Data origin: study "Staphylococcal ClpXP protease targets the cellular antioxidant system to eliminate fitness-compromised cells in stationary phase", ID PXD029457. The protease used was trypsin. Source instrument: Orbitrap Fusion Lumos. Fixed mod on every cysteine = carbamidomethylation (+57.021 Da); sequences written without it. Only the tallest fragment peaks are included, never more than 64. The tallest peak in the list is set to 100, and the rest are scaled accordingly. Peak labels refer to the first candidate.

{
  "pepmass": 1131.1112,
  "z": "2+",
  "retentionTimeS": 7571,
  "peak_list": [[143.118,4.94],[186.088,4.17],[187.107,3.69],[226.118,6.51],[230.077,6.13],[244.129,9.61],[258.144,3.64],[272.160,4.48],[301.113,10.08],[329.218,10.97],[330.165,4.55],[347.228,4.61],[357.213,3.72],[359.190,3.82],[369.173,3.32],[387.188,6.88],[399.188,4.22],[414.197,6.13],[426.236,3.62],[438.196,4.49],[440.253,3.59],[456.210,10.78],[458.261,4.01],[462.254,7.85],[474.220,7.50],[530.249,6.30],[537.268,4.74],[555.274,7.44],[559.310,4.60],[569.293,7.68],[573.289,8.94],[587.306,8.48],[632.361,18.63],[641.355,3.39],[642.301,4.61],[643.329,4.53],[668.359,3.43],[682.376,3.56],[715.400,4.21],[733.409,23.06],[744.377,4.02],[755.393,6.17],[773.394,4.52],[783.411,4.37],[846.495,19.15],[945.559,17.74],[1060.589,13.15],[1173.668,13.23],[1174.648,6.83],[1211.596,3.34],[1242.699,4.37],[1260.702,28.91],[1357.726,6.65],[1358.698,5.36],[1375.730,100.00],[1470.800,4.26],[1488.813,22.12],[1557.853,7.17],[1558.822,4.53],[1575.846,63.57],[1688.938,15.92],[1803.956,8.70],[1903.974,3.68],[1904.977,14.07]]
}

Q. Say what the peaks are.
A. y3 (347.228) | y4 (462.254) | y6 (632.361) | y7 (733.409) | y8 (846.495) | y9 (945.559) | y10 (1060.589) | y11 (1173.668) | y12 (1260.702) | y13 (1375.730) | y14 (1488.813) | y15 (1575.846) | y16 (1688.938) | y17 (1803.956) | b2 (187.107) | b3 (244.129) | b4 (357.213) | b5 (458.261) | b6 (573.289) | y3-H2O (329.218) | y7-H2O (715.400) | y12-H2O (1242.699) | y13-H2O (1357.726) | y13-NH3 (1358.698) | y14-H2O (1470.800) | y15-NH3 (1558.822) | b3-H2O (226.118) | b5-H2O (440.253) | b6-H2O (555.274) | b7-H2O (668.359) | b8-H2O (755.393) | int SGI (258.144) | int GIT (272.160) | int ITD (330.165) | int SGIT (359.190) | int GITD (387.188)

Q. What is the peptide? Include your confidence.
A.
#1 VSGITDLSIN(+0.98)SIDVLTGLDTVK [99%]

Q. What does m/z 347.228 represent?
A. The ion observed at m/z 347.228 is y3. It represents the last 3 residues (TVK), charge 1+.

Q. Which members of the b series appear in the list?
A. b2, b3, b4, b5 and b6.

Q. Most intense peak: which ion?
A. The identity of the m/z 1375.730 peak is y13: the last 13 residues (NSIDVLTGLDTVK), charge 1+.

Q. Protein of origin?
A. Adenylosuccinate synthetase (purA, P65884), residues 320 to 341.